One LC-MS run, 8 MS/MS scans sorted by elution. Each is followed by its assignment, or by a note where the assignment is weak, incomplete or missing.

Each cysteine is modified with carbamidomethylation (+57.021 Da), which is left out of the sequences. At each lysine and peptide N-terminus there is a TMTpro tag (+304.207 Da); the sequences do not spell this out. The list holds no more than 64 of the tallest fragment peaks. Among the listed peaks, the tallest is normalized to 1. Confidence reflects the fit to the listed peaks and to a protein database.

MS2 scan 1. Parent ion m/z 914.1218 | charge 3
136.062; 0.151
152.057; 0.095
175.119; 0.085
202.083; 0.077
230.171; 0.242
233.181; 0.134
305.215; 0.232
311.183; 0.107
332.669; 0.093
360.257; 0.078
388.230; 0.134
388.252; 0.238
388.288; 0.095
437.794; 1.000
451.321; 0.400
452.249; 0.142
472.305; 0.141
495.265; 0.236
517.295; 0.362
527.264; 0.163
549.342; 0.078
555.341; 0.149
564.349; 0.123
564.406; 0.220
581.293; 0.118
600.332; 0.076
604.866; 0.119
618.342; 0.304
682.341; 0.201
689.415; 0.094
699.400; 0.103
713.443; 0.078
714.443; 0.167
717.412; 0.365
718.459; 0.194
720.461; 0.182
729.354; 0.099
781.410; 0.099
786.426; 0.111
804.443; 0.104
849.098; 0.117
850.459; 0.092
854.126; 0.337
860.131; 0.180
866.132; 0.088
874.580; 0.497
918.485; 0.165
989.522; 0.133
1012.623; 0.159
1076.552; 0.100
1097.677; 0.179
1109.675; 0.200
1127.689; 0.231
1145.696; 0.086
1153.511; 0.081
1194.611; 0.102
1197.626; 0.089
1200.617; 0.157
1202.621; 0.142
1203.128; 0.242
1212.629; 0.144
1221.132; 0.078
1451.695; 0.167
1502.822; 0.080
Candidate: M[+15.9949]ETVSNASSSSNPSS[+79.9663]PGRIK
Assignment confidence: 95%
PTMs: oxidation on M1 and phosphorylation on S15
Molecular formula: C97[13C]14H189N28[15N]4O43PS
Measured neutral mass: 2739.344 Da
Fragment matches:
* 451.32 = y1
* 564.41 = y2
* 874.58 = y5
* 437.79 = y5++
* 452.25 = b1
* 581.29 = b2
* 682.34 = b3
* 781.41 = b4
* 472.31 = y6-H3PO4++
* 1127.69 = y8-H3PO4
* 564.35 = y8-H3PO4++
* 1502.82 = y12-H3PO4
* 517.30 = b2-CH4SO
* 618.34 = b3-CH4SO
* 717.41 = b4-CH4SO
* 804.44 = b5-CH4SO
* 918.49 = b6-CH4SO
* 989.52 = b7-CH4SO
* 1076.55 = b8-CH4SO
* 1451.70 = b12-CH4SO
* 311.18 = internal-PGR
* 305.22 = intact tag

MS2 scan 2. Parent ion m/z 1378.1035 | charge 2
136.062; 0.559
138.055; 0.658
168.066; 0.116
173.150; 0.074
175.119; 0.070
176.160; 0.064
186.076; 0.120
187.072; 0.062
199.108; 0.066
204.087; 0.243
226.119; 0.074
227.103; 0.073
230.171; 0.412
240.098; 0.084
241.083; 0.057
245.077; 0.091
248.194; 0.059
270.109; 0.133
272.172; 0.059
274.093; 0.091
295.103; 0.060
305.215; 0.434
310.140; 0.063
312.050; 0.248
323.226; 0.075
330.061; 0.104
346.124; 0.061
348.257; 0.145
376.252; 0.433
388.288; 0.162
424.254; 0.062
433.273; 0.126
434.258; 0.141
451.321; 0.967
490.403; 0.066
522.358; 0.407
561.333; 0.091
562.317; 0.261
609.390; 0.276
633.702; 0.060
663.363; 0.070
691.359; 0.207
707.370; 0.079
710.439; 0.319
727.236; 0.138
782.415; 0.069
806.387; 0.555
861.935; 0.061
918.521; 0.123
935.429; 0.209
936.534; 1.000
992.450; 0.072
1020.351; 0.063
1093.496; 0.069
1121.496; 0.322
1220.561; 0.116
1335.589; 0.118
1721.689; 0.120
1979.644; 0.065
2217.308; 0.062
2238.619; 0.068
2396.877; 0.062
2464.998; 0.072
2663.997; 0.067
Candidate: AGEEDEGEVDS[+79.9663]DSDPETSAK
Assignment confidence: 50%
Also possible: AGEEDEGEVDSDS[+79.9663]DPETSAK 45%
Measured neutral mass: 2754.192 Da
Fragment matches (top candidate):
* 451.32 = y1
* 522.36 = y2
* 609.39 = y3
* 710.44 = y4
* 936.53 = y6
* 376.25 = b1
* 433.27 = b2
* 562.32 = b3
* 691.36 = b4
* 806.39 = b5
* 935.43 = b6
* 992.45 = b7
* 1121.50 = b8
* 1220.56 = b9
* 1335.59 = b10
* 918.52 = y6-H2O
* 1721.69 = b14-H3PO4
* 348.26 = a1
* 663.36 = a4
* 1093.50 = a8
* 187.07 = internal-GE
* 199.11 = internal-PE-CO
* 227.10 = internal-PE
* 245.08 = internal-ED
* 305.22 = intact tag

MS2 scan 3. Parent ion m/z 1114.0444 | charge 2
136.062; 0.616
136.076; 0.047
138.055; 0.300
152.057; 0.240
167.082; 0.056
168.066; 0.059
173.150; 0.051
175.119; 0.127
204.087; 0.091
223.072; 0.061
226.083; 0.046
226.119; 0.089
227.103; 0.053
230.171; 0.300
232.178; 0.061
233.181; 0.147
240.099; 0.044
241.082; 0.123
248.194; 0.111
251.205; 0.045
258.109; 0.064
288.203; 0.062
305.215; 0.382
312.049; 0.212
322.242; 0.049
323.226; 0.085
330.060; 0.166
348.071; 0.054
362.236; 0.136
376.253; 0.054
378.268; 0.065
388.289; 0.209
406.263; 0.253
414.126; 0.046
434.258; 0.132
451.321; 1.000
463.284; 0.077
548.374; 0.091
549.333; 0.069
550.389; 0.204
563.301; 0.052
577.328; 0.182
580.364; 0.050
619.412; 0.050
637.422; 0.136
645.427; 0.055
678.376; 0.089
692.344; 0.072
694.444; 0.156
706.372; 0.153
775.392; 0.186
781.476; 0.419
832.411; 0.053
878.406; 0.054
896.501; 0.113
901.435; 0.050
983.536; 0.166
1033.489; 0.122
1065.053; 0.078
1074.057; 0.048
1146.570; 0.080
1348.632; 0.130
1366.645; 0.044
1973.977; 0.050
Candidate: TGNES[+79.9663]GSNLSDSGSVK
Assignment confidence: 75%
Also possible: TGNESGS[+79.9663]NLSDSGSVK 25%
Measured neutral mass: 2226.074 Da
Fragment matches (top candidate):
* 451.32 = y1
* 550.39 = y2
* 637.42 = y3
* 694.44 = y4
* 781.48 = y5
* 896.50 = y6
* 983.54 = y7
* 406.26 = b1
* 463.28 = b2
* 577.33 = b3
* 706.37 = b4
* 619.41 = y3-H2O
* 775.39 = b5-H3PO4
* 832.41 = b6-H3PO4
* 1033.49 = b8-H3PO4
* 1146.57 = b9-H3PO4
* 1348.63 = b11-H3PO4
* 378.27 = a1
* 549.33 = a3
* 678.38 = a4
* 1065.05 = p-H3PO4++
* 305.22 = intact tag

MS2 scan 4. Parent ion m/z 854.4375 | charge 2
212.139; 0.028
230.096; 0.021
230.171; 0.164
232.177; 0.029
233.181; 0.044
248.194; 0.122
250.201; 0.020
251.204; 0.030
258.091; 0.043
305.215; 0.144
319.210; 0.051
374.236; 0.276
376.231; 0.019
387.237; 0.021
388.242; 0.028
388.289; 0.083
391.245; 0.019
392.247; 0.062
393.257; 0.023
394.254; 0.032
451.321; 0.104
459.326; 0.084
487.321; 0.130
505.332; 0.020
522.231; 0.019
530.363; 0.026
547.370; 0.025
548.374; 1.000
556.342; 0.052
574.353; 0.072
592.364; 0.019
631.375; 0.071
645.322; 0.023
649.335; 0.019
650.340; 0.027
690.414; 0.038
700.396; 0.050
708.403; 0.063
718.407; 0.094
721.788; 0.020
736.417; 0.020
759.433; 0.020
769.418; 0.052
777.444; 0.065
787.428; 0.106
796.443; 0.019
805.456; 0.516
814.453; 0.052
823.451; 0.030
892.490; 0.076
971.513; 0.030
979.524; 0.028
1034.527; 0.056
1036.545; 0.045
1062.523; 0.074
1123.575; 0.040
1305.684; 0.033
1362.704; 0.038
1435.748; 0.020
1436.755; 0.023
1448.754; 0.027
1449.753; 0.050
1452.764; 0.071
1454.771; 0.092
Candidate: SLS[+79.9663]GSSPCPK
Assignment confidence: 60%
Also possible: S[+79.9663]LSGSSPCPK 35%
Measured neutral mass: 1706.860 Da
Fragment matches (top candidate):
* 451.32 = y1
* 548.37 = y2
* 708.40 = y3
* 805.46 = y4
* 892.49 = y5
* 979.52 = y6
* 1036.55 = y7
* 392.25 = b1
* 505.33 = b2
* 530.36 = y2-H2O
* 487.32 = b2-H2O
* 574.35 = b3-H3PO4
* 631.38 = b4-H3PO4
* 718.41 = b5-H3PO4
* 1062.52 = b8-H3PO4
* 230.10 = internal-PC-CO
* 258.09 = internal-PC
* 305.22 = intact tag

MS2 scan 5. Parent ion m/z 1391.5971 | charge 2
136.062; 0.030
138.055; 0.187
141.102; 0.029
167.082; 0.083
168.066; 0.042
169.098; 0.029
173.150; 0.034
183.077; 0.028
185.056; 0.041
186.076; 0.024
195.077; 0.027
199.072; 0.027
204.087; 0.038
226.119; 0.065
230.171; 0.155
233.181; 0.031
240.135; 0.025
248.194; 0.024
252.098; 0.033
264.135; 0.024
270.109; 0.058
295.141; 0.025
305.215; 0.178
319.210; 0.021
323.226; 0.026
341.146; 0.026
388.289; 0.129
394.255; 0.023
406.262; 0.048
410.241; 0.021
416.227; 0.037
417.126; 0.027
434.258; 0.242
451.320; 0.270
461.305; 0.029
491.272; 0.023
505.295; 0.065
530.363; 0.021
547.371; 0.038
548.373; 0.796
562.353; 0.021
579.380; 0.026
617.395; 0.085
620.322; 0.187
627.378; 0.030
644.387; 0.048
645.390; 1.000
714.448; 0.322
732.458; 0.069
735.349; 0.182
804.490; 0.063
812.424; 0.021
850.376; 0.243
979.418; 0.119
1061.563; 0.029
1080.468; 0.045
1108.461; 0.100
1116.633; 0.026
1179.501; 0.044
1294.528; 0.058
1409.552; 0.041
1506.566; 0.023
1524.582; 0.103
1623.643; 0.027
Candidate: EADDDEEADDDVSEMPS[+79.9663]PK
Assignment confidence: 99%
PTMs: phosphorylation on S17
Molecular formula: C98[13C]14H175N22[15N]4O51PS
Measured neutral mass: 2781.180 Da
Fragment matches:
* 451.32 = y1
* 548.37 = y2
* 812.42 = y4
* 434.26 = b1
* 505.30 = b2
* 620.32 = b3
* 735.35 = b4
* 850.38 = b5
* 979.42 = b6
* 1108.46 = b7
* 1179.50 = b8
* 1294.53 = b9
* 1409.55 = b10
* 1524.58 = b11
* 1623.64 = b12
* 530.36 = y2-H2O
* 617.40 = y3-H3PO4
* 714.45 = y4-H3PO4
* 1061.56 = y7-H3PO4
* 1506.57 = b11-H2O
* 406.26 = a1
* 1080.47 = a7
* 417.13 = internal-ADDD
* 305.22 = intact tag

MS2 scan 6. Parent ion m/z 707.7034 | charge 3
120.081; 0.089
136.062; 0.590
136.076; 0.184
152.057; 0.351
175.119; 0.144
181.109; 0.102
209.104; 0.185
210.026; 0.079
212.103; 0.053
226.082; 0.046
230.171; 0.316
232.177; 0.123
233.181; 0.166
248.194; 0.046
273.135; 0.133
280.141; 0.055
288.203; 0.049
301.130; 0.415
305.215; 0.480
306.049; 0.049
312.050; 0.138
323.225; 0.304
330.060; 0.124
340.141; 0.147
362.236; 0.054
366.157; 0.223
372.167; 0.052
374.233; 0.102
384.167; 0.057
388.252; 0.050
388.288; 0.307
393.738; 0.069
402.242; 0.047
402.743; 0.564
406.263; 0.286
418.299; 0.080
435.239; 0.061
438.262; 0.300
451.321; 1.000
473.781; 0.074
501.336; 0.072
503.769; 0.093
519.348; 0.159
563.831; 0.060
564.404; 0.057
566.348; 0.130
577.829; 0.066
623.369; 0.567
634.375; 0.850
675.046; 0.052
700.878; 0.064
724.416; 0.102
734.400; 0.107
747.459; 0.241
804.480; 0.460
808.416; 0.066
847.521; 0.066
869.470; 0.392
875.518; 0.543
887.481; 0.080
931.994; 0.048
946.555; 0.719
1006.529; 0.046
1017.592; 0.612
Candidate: TIDLGAAAHYT[+79.9663]GDK
Assignment confidence: 99%
PTMs: phosphorylation on T11
Molecular formula: C78[13C]14H148N19[15N]4O31P
Measured neutral mass: 2120.088 Da
Fragment matches:
* 451.32 = y1
* 566.35 = y2
* 623.37 = y3
* 406.26 = b1
* 519.35 = b2
* 634.38 = b3
* 747.46 = b4
* 804.48 = b5
* 875.52 = b6
* 946.56 = b7
* 1017.59 = b8
* 577.83 = b9++
* 869.47 = y5-H3PO4
* 435.24 = y5-H3PO4++
* 1006.53 = y6-H3PO4
* 503.77 = y6-H3PO4++
* 501.34 = b2-H2O
* 700.88 = b11-H3PO4++
* 847.52 = a6
* 675.05 = p-H3PO4+++
* 181.11 = internal-AH-CO
* 209.10 = internal-AH
* 273.14 = internal-HY-CO
* 280.14 = internal-AAH
* 301.13 = internal-HY
* 372.17 = internal-AHY
* 136.08 = immonium Y
* 305.22 = intact tag

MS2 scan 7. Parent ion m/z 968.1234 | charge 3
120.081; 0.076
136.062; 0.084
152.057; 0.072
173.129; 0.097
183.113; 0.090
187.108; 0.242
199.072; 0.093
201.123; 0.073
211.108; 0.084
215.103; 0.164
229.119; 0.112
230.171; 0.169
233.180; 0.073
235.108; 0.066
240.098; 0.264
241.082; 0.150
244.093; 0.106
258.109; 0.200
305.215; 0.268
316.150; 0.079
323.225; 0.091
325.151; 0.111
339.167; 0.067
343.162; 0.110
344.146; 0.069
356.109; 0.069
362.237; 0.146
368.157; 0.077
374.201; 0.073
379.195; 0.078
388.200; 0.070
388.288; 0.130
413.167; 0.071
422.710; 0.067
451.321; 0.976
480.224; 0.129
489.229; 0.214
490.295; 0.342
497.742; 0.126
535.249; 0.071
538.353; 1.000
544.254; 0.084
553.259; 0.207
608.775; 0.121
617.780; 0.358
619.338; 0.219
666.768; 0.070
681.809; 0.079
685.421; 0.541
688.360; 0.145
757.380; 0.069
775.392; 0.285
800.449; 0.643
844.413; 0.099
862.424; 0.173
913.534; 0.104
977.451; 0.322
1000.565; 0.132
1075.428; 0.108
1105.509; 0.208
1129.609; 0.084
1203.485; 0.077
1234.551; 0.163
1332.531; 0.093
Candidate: GQES[+79.9663]SSDQEQVDVESIDFSK
Assignment confidence: 65%
Also possible: GQESS[+79.9663]SDQEQVDVESIDFSK 25%
Measured neutral mass: 2901.348 Da
Fragment matches (top candidate):
* 451.32 = y1
* 538.35 = y2
* 685.42 = y3
* 800.45 = y4
* 913.53 = y5
* 1000.57 = y6
* 1129.61 = y7
* 362.24 = b1
* 490.30 = b2
* 619.34 = b3
* 1075.43 = b7
* 1203.49 = b8
* 1332.53 = b9
* 688.36 = b4-H3PO4
* 775.39 = b5-H3PO4
* 862.42 = b6-H3PO4
* 977.45 = b7-H3PO4
* 1105.51 = b8-H3PO4
* 1234.55 = b9-H3PO4
* 173.13 = internal-SI-CO
* 183.11 = internal-SI-H2O
* 187.11 = internal-VD-CO
* 201.12 = internal-SI
* 211.11 = internal-VE-H2O
* 215.10 = internal-VD
* 229.12 = internal-VE
* 235.11 = internal-FS
* 240.10 = internal-QE-H2O
* 244.09 = internal-DQ
* 258.11 = internal-QE
* 316.15 = internal-VES
* 343.16 = internal-QVD
* 344.15 = internal-DVE
* 120.08 = immonium F
* 305.22 = intact tag

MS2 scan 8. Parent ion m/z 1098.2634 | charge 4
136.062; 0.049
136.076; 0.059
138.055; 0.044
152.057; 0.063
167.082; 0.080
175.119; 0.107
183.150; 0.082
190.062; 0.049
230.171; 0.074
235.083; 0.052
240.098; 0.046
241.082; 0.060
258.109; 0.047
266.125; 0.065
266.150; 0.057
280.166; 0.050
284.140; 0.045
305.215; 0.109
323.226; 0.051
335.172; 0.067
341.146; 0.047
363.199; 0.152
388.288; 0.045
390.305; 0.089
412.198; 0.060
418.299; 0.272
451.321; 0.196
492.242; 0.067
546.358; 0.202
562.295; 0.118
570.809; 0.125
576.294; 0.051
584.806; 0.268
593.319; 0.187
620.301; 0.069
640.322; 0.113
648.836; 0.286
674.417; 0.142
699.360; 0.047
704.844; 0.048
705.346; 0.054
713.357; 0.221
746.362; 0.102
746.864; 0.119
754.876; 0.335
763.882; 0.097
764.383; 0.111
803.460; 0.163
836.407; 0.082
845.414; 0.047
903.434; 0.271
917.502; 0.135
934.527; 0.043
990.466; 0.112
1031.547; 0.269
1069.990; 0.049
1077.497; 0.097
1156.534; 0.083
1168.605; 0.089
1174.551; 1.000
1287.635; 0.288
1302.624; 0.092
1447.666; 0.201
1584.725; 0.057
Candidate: LQQENNHQETYPLSVS[+79.9663]PVENNHCLPSSPWQESTR
Assignment confidence: 65%
Also possible: LQQENNHQETYPLS[+79.9663]VSPVENNHCLPSSPWQESTR 20%; LQQENNHQET[+79.9663]YPLSVSPVENNHCLPSSPWQESTR 15%
Measured neutral mass: 4389.024 Da
Fragment matches (top candidate):
* 175.12 = y1
* 363.20 = y3
* 492.24 = y4
* 620.30 = y5
* 903.43 = y7
* 990.47 = y8
* 1077.50 = y9
* 1174.55 = y10
* 1287.64 = y11
* 1447.67 = y12
* 1584.73 = y13
* 418.30 = b1
* 546.36 = b2
* 674.42 = b3
* 803.46 = b4
* 917.50 = b5
* 1031.55 = b6
* 1168.61 = b7
* 584.81 = b7++
* 648.84 = b8++
* 713.36 = b9++
* 763.88 = b10++
* 845.41 = b11++
* 1156.53 = y10-H2O
* 576.29 = b7-NH3++
* 640.32 = b8-NH3++
* 704.84 = b9-NH3++
* 754.88 = b10-H2O++
* 836.41 = b11-H2O++
* 390.31 = a1
* 240.10 = internal-QE-H2O
* 258.11 = internal-QE
* 266.13 = internal-HQ
* 284.14 = internal-PW
* 412.20 = internal-PWQ
* 136.08 = immonium Y
* 305.22 = intact tag
* 705.35 = b9-NH3++ isotope
* 764.38 = b10++ isotope

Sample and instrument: Biological source: Mus musculus. Cells were lysed, digested, desalted and labelled with TMT16, then pooled. The pool was separated by high-pH HPLC into 40 fractions concatenated to 20. Phosphopeptides were enriched with TiO2 and analysed on a Q Exactive HF. Experimental condition: run type: fraction series; material: leukemia cells from xenograft; health: CRLF2-rearranged Ph-like B-cell acute lymphoblastic leukemia; treatment: ruxolitinib in vivo; extract: TiO2 phosphopeptide enrichment; mixed channels: ruxolitinib 0, 3, 7, 28, 56 days in two xenograft models; fraction: 3. Peptides were generated by digestion with trypsin. Peptides were fragmented with HCD and the spectra were recorded on Q Exactive HF.